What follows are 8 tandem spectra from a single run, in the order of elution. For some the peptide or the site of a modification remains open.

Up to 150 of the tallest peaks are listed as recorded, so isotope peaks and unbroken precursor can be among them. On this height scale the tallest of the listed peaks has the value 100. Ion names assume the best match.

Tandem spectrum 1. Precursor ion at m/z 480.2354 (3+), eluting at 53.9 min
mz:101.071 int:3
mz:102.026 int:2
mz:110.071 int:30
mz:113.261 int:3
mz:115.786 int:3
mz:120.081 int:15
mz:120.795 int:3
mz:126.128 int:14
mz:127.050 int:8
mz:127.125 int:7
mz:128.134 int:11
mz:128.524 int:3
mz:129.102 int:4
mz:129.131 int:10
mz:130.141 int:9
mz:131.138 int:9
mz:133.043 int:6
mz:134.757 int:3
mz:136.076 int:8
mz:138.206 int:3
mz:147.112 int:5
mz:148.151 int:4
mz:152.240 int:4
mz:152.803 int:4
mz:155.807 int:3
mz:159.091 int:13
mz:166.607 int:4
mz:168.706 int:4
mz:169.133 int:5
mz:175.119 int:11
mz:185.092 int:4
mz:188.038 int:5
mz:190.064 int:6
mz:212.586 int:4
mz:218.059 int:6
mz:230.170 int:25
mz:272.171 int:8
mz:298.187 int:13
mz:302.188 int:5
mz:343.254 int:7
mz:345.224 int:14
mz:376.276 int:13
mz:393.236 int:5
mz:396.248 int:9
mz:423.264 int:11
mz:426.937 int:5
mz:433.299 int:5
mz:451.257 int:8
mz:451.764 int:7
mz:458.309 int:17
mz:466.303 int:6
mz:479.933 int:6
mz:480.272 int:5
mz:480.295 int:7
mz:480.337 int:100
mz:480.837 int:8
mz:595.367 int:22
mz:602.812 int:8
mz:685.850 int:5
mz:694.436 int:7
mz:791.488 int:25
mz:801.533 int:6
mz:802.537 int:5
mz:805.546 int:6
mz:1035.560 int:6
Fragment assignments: none made
Leading candidate: no reliable match

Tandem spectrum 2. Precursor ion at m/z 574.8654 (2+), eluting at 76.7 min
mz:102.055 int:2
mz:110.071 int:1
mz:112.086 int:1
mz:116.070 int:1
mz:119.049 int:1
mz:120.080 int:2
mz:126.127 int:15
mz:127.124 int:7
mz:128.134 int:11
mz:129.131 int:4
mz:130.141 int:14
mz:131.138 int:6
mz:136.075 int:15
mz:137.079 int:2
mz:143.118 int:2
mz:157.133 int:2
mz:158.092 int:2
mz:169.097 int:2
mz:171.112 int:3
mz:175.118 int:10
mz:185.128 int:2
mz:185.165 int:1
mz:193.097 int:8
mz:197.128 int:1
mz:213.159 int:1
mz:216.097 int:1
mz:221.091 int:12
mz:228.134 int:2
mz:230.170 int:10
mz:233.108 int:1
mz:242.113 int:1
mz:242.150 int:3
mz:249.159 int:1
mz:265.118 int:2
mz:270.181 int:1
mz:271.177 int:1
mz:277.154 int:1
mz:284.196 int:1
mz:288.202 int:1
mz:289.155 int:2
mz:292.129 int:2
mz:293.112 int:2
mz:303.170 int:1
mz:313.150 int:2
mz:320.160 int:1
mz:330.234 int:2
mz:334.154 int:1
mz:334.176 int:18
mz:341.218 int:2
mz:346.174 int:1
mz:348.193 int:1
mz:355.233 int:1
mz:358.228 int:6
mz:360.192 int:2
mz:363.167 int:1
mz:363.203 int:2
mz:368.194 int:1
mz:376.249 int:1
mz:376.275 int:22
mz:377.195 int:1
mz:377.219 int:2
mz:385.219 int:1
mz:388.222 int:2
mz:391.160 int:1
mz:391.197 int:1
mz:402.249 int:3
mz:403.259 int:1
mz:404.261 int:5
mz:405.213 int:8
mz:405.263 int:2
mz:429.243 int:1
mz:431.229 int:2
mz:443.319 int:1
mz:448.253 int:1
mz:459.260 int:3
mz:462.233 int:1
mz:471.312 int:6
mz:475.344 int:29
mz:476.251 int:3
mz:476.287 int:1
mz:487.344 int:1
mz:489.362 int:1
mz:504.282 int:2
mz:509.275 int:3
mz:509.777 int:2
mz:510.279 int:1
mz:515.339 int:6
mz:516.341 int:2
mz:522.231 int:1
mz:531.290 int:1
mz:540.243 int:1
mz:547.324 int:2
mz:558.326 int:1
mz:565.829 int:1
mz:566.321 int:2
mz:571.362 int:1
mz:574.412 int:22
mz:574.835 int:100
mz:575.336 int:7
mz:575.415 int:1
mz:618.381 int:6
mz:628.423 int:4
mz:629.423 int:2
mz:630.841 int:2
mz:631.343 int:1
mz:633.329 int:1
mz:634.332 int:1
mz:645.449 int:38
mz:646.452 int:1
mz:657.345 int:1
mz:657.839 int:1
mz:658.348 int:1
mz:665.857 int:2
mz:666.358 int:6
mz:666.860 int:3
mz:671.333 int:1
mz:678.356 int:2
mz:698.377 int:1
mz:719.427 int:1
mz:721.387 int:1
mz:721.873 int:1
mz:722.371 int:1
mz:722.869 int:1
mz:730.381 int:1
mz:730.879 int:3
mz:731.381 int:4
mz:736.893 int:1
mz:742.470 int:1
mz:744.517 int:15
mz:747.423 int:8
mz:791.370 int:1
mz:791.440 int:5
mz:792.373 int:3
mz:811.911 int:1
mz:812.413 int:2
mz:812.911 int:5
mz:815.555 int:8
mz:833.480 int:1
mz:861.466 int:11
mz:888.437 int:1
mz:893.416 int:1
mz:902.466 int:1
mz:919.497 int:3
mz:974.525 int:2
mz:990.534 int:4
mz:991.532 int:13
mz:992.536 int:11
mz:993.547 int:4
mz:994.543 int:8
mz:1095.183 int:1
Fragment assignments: none made
Leading candidate: unassigned
A peptide near this m/z would explain some peaks: (tmt)-QLFENLR, 2+, precursor 574.84. Ions: y1 175.12 | y2 288.20 | y3 402.25 | b2 471.31 | y4 531.29 | b3 618.38 | y5 678.36 | b4 747.42 | y6 791.44 | b5 861.47

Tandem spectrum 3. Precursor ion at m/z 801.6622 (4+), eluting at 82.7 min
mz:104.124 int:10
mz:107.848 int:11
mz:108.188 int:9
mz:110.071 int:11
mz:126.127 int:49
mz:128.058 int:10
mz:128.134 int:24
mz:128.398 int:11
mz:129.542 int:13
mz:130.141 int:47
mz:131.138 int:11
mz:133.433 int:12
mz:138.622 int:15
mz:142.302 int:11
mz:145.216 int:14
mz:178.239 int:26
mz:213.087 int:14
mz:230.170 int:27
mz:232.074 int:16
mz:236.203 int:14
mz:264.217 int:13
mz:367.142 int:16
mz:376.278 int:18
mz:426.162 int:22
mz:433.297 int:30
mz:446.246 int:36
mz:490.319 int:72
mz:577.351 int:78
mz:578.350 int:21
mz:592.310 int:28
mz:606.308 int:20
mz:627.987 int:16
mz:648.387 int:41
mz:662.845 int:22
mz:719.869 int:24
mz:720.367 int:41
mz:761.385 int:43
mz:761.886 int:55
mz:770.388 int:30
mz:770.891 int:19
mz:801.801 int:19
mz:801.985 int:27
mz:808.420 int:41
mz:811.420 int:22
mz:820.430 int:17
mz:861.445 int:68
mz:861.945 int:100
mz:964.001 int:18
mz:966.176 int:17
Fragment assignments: none made
Leading candidate: unidentified

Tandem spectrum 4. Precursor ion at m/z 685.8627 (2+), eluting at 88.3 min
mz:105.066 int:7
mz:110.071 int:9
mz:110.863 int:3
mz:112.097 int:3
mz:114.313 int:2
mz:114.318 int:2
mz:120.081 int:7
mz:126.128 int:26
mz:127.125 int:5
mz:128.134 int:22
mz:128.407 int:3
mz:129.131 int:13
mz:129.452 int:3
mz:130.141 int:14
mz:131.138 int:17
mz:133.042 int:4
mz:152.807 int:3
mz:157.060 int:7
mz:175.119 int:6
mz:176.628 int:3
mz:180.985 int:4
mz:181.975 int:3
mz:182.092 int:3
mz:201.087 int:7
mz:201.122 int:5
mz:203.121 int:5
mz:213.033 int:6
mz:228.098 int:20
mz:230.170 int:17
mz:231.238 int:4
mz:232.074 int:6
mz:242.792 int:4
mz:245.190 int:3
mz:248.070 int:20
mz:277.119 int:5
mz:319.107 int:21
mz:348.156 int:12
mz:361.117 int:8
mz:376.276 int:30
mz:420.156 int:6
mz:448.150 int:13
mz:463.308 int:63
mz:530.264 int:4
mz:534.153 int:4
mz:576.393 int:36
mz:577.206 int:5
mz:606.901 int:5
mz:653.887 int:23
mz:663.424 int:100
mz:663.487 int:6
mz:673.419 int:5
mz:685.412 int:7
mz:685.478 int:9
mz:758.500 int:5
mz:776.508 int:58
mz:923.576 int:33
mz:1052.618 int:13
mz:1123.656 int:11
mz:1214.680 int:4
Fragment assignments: none made
Leading candidate: not identified

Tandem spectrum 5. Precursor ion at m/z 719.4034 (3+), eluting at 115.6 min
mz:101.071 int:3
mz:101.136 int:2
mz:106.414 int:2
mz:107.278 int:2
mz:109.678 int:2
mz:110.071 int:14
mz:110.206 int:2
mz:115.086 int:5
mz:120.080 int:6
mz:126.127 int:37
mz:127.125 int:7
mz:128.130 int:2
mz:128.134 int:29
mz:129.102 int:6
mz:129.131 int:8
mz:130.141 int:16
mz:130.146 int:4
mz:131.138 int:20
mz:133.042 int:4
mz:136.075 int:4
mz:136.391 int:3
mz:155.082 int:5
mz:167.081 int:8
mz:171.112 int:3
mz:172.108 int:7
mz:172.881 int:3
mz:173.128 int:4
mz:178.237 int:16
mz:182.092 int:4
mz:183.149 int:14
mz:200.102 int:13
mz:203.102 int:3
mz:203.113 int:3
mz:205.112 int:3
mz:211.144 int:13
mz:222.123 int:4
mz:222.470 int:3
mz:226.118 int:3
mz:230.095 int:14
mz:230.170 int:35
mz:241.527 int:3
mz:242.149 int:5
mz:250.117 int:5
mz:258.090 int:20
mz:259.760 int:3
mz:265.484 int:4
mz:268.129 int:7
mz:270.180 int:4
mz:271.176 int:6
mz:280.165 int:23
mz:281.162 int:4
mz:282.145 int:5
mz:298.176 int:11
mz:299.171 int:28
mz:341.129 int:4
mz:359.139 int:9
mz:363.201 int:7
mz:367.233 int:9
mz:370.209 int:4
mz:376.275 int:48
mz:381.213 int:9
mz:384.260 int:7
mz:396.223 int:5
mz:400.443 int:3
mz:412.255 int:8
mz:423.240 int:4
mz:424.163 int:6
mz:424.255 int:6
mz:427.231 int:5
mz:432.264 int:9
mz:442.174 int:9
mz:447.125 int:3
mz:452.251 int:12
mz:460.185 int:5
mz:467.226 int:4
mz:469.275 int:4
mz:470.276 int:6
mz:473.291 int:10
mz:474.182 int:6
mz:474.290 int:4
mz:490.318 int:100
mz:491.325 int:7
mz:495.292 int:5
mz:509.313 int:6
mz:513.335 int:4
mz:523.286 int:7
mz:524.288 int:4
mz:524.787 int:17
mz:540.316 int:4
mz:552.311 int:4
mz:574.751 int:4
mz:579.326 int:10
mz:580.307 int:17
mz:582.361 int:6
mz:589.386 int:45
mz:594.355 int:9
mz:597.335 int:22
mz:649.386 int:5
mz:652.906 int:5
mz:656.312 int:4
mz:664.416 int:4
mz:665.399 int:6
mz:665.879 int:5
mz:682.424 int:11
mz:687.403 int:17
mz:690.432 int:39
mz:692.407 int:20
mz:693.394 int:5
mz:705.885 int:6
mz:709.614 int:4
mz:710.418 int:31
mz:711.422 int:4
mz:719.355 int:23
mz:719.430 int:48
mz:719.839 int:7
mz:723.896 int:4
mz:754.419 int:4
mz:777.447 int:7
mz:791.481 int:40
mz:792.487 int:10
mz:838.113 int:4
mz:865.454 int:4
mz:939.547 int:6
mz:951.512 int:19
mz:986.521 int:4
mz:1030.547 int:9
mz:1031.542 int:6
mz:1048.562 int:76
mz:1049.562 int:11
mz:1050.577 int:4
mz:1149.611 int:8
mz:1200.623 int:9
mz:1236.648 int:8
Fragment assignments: none made
Leading candidate: unassigned

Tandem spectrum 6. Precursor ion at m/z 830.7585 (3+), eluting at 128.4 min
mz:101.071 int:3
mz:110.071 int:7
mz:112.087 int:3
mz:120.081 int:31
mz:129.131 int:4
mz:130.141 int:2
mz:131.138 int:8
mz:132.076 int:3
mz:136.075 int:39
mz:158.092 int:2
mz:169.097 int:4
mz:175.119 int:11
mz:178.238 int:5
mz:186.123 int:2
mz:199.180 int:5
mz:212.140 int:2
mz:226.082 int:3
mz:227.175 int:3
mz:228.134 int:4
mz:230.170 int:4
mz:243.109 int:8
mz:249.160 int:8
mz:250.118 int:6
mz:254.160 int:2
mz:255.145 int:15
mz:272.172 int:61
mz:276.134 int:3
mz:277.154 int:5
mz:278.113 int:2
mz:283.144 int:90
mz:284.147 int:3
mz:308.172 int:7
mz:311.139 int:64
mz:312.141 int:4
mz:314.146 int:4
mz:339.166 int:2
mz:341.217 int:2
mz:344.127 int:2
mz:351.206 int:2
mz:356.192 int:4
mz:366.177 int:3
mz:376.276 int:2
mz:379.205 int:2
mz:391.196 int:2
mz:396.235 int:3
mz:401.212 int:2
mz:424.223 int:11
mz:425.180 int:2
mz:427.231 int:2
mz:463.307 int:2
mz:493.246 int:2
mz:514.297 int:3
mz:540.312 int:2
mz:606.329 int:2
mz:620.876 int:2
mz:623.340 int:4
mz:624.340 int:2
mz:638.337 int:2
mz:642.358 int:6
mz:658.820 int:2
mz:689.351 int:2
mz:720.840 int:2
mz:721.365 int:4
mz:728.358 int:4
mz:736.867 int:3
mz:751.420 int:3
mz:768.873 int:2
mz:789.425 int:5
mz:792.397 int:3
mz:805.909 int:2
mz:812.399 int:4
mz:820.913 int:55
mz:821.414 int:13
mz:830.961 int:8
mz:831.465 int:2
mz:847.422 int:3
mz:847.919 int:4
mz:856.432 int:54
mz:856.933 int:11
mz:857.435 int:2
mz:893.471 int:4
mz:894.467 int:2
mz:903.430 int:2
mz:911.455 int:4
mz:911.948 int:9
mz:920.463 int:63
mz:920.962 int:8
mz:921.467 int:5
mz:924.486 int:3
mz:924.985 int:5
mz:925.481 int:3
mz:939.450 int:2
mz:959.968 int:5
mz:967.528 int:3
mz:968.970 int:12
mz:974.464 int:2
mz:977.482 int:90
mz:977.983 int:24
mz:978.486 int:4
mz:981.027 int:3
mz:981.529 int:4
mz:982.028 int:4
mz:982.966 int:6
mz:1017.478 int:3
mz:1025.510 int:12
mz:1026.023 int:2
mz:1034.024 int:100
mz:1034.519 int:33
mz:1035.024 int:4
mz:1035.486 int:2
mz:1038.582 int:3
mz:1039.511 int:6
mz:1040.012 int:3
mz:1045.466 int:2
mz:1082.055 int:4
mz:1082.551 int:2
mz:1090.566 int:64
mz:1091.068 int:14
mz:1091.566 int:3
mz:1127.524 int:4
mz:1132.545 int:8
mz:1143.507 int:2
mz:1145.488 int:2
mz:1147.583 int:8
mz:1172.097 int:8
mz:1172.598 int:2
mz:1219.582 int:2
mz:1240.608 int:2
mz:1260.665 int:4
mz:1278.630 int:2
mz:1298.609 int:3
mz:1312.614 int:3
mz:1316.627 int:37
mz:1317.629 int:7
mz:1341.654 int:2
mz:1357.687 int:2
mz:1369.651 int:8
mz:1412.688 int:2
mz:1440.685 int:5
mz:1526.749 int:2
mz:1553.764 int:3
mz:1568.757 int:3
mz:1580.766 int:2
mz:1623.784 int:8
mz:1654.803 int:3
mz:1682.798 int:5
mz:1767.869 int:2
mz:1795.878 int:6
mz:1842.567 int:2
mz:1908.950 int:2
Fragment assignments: y1 175.12 | y2 272.17 | y3 401.21 | y4 514.30 | b4 812.40 | b10 1440.69 | b10++ 720.84 | b12++ 847.42 | b14++ 924.49 | y1-NH3 158.09 | y2-H2O 254.16 | y2-NH3 255.15 | y11-NH3 1260.67 | imm Q 101.07 | imm H 110.07 | imm R-NH3 112.09 | cleaved tag 230.17 | tag reporter 129.13 | tag reporter 130.14 | tag reporter 131.14 | b12++ isotope 847.92 | b14++ isotope 924.99 | b14++ 2nd isotope 925.48
Leading candidate: (tmt)-C(cam)VHWDQASARPRGPEIEPR
How sure: leaning

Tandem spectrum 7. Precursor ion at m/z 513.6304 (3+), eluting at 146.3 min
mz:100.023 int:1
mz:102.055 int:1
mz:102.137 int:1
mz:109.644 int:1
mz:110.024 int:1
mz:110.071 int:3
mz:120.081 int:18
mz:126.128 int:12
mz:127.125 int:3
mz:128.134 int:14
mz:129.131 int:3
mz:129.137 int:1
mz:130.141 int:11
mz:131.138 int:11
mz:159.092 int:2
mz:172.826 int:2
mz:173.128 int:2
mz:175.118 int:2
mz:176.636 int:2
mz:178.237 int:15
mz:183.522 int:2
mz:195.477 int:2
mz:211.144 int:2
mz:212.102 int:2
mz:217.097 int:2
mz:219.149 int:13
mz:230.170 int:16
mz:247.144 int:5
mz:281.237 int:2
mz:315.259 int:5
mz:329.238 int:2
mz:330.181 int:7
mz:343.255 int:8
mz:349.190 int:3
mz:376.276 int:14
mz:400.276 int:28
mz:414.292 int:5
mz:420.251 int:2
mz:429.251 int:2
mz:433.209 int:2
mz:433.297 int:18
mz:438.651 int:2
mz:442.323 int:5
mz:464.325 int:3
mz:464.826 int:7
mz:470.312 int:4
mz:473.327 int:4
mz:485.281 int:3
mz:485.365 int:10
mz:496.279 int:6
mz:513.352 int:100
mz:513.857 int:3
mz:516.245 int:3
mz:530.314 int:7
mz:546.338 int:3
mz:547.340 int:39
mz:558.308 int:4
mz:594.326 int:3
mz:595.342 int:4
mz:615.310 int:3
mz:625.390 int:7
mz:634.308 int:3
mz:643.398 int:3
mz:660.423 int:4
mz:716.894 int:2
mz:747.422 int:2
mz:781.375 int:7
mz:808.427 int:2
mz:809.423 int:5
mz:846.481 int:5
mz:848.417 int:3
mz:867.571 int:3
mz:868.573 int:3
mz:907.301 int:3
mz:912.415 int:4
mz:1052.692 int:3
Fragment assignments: none made
Leading candidate: no confident match

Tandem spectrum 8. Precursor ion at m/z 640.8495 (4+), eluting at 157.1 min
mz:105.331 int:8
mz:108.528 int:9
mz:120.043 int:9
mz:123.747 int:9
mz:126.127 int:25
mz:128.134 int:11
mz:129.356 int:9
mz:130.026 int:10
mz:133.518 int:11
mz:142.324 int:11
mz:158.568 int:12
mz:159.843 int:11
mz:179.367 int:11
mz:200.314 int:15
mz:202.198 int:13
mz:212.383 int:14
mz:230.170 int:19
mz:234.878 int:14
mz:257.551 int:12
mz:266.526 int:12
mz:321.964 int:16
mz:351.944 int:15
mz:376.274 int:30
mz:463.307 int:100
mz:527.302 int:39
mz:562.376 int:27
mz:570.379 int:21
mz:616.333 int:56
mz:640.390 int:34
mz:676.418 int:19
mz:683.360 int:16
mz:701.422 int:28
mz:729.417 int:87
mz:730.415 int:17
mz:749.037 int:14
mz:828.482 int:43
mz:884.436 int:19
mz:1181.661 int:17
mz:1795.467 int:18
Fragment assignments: none made
Leading candidate: no peptide assigned

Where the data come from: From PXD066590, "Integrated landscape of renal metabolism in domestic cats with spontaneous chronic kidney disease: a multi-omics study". Sample origin: Felis catus. Conditions of this sample: material: kidney medulla. Digest: trypsin. Mass spectrometer used: Orbitrap Fusion Lumos.